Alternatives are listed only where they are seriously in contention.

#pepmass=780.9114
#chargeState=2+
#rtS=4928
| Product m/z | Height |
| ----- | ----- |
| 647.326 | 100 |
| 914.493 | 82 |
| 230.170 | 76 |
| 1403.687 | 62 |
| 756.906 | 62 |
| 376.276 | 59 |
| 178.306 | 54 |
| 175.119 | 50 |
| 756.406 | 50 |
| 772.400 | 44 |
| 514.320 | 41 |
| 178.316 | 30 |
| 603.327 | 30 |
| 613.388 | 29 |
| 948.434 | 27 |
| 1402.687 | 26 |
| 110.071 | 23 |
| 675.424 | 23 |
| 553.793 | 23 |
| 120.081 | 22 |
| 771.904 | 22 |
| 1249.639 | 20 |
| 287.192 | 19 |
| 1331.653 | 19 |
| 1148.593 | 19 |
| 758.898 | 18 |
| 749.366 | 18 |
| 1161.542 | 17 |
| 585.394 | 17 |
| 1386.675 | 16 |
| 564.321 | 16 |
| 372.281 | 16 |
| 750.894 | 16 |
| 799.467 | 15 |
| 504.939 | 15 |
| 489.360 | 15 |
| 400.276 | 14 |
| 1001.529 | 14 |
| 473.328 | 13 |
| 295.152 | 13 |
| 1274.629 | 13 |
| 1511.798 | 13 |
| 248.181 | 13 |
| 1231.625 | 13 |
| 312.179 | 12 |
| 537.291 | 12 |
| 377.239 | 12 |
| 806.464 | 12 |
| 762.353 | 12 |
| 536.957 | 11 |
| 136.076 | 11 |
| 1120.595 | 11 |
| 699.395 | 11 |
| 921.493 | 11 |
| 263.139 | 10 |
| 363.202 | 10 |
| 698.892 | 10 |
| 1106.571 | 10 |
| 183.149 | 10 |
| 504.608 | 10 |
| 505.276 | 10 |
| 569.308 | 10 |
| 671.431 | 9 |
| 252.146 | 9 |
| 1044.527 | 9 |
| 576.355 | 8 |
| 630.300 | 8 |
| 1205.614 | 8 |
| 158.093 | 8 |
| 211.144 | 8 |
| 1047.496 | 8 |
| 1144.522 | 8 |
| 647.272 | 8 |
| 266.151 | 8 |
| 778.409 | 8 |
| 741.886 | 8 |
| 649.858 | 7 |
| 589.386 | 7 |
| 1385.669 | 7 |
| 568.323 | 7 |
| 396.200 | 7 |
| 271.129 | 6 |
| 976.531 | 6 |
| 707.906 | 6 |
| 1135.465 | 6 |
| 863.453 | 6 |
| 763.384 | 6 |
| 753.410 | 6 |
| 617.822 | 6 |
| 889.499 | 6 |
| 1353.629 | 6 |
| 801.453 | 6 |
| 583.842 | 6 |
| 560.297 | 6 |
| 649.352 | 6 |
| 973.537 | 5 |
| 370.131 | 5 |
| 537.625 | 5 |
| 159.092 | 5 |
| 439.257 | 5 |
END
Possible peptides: {"[TMT6plex]-GLNVWDSFTHR": 0.99}
PTMs: a TMT 6/10/11-plex tag on the N-terminus | Share of listed intensity explained: 45% | Bond coverage: 10 of 10 | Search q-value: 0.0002
Ion assignments: 110.071 [imm(H)]; 120.081 [imm(F)]; 158.093 [y1-NH3]; 159.092 [imm(W)]; 175.119 [y1]; 230.170 [intact tag]; 287.192 [b1]; 295.152 [y2-NH3]; 312.179 [y2]; 372.281 [a2]; 396.200 [y3-NH3]; 400.276 [b2]; 514.320 [b3]; 560.297 [y4]; 585.394 [a4]; 613.388 [b4]; 630.300 [y5-NH3]; 647.326 [y5]; 762.353 [y6]; 771.904 [p-H2O++]; 772.400 [p-NH3++]; 799.467 [b5]; 914.493 [b6]; 948.434 [y7]; 973.537 [a7]; 1001.529 [b7]; 1047.496 [y8]; 1120.595 [a8]; 1144.522 [y9-NH3]; 1148.593 [b8]; 1161.542 [y9]; 1231.625 [b9-H2O]; 1249.639 [b9]; 1274.629 [y10]
Probable second peptide in the scan: [TMT6plex]-THHGK[TMT6plex]DYVDPPPAPLLDMGELK[TMT6plex] [z=4] - 376.276 [y1]; 489.360 [y2]; 675.424 [y4]; 806.464 [y5]; 921.493 [y6]; 1511.798 [b9]

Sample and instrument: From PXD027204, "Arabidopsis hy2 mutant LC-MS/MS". Sample origin: Arabidopsis thaliana. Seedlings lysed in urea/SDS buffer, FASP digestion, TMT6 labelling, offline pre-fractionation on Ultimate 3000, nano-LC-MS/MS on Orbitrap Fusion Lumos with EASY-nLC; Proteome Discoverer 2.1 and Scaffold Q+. Experimental condition: strain: Col-4; material: seedlings; genotype: wild type; medium: half-strength Murashige and Skoog, 1% sucrose, agar; fraction: 5. Digested with trypsin. For these measurements the instrument was Orbitrap Fusion Lumos and fragmentation was done by HCD.